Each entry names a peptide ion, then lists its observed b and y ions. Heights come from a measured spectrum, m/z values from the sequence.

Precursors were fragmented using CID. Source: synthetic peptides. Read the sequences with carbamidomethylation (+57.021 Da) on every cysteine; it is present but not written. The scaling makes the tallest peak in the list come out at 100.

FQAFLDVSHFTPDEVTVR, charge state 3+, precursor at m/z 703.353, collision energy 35
276.134/10% = b2
347.171/4% = b3
408.217/6% = y7++
596.793/1% = b10++
600.804/2% = y10++
603.346/2% = y5
644.320/1% = y11++
647.317/10% = b11++
693.854/2% = y12++
751.368/4% = y13++
807.910/7% = y14++
815.426/13% = y7
817.878/1% = b14++
881.444/28% = y15++
908.451/4% = b8
916.963/54% = y16++
917.936/100% = b16++
980.992/2% = y17++
1063.542/1% = y9
1293.626/2% = b11

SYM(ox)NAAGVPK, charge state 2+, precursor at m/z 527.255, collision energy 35
244.166/100% = y2
251.103/12% = b2
343.234/7% = y3
398.138/5% = b3
400.255/18% = y4
402.208/43% = y8++
471.293/25% = y5
483.739/10% = y9++
512.181/6% = b4
542.330/9% = y6
583.218/11% = b5
654.255/10% = b6
656.373/30% = y7
711.277/5% = b7
803.408/51% = y8
810.345/80% = b8
907.398/4% = b9

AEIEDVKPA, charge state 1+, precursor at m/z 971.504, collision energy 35
314.171/5% = b3
315.203/6% = y3
414.271/4% = y4
443.214/6% = b4
529.298/2% = y5
558.241/31% = b5
657.309/100% = b6
658.341/4% = y6
771.425/11% = y7
785.404/6% = b7
882.457/5% = b8
900.467/2% = y8

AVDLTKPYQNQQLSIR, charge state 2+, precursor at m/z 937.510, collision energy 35
286.140/3% = b3
375.235/2% = y3
399.224/2% = b4
488.319/2% = y4
500.271/7% = b5
616.378/2% = y5
623.831/2% = y10++
628.366/2% = b6
687.878/9% = y11++
693.854/1% = b12++
738.402/5% = y12++
744.436/2% = y6
794.944/14% = y13++
852.457/5% = y14++
858.479/5% = y7
888.483/2% = b8
901.992/3% = y15++
986.538/4% = y8
1016.541/1% = b9
1149.601/3% = y9
1246.654/100% = y10
1374.749/7% = y11
1475.797/4% = y12
1499.785/1% = b13
1699.901/1% = b15

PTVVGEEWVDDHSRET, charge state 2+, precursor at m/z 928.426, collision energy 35
298.176/10% = b3
397.245/9% = b4
405.209/8% = y3
454.266/2% = b5
492.241/21% = y4
583.309/11% = b6
629.300/77% = y5
637.276/2% = y10++
682.810/3% = b12++
701.797/3% = y11++
712.351/22% = b7
726.326/7% = b13++
730.308/15% = y12++
744.327/61% = y6
779.842/35% = y13++
804.376/34% = b14++
829.376/38% = y14++
859.354/74% = y7
868.897/100% = b15++
879.900/30% = y15++
898.430/26% = b8
958.422/42% = y8
997.499/20% = b9
1112.526/31% = b10
1144.502/58% = y9
1227.553/30% = b11
1273.544/34% = y10
1364.612/18% = b12
1402.587/14% = y11
1451.644/7% = b13
1459.608/56% = y12
1558.677/17% = y13
1657.745/2% = y14

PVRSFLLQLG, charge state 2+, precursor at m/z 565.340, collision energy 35
189.123/6% = y2
197.128/3% = b2
317.182/5% = y3
350.711/1% = b6++
353.230/6% = b3
407.253/8% = b7++
430.266/11% = y4
471.282/86% = b8++
516.814/2% = y9++
527.824/100% = b9++
543.350/5% = y5
587.330/4% = b5
690.419/1% = y6
700.414/19% = b6
777.451/1% = y7
813.498/32% = b7
933.552/2% = y8
941.557/38% = b8

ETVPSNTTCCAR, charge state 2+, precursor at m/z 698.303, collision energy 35
330.166/1% = b3
406.187/1% = y3
533.724/100% = y9++
566.217/3% = y4
583.258/10% = y10++
667.265/5% = y5
768.313/4% = y6
882.356/2% = y7
969.388/2% = y8
1066.440/35% = y9
1165.509/1% = y10

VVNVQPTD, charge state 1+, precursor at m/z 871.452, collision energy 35
313.187/15% = b3
332.145/6% = y3
412.255/29% = b4
460.204/17% = y4
540.314/100% = b5
559.272/4% = y5
637.367/3% = b6
673.315/9% = y6
738.414/18% = b7
772.384/4% = y7

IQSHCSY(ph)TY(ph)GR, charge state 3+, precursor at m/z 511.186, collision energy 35
232.140/2% = y2
242.150/9% = b2
288.613/2% = y4++
357.155/3% = b6++
410.127/2% = y5++
453.643/5% = y6++
466.241/3% = b4
475.170/14% = y3
478.670/13% = b7++
529.194/1% = b8++
533.659/5% = y7++
576.218/11% = y4
602.188/4% = y8++
626.271/1% = b5
645.704/100% = y9++
650.709/2% = b9++
679.220/1% = b10++
709.733/4% = y10++
819.247/3% = y5
906.279/1% = y6

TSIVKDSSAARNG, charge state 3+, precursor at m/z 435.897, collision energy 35
189.087/10% = b2
190.082/1% = y2
244.632/5% = y5++
288.148/1% = y6++
302.171/2% = b3
346.183/3% = y3
389.178/1% = y8++
401.239/13% = b4
409.716/5% = b8++
417.220/15% = y4
445.235/1% = b9++
453.225/5% = y9++
488.258/5% = y5
502.760/21% = y10++
529.334/4% = b5
558.804/6% = b11++
559.302/100% = y11++
575.290/5% = y6
602.818/13% = y12++
615.826/19% = b12++
818.425/1% = b8

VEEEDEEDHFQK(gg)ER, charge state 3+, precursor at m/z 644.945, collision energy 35
229.118/5% = b2
358.161/1% = b3
479.746/1% = y6++
537.260/2% = y7++
602.230/2% = b5
666.302/4% = y9++
723.816/11% = y10++
788.337/17% = y11++
852.858/100% = y12++
917.380/9% = y13++

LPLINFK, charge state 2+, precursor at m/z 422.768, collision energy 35
147.113/4% = y1
211.144/8% = b2
261.158/2% = y4++
294.181/2% = y2
317.700/6% = y5++
324.228/5% = b3
366.226/100% = y6++
408.224/11% = y3
437.312/2% = b4
521.308/9% = y4
551.355/1% = b5
634.392/25% = y5
698.424/3% = b6
731.445/16% = y6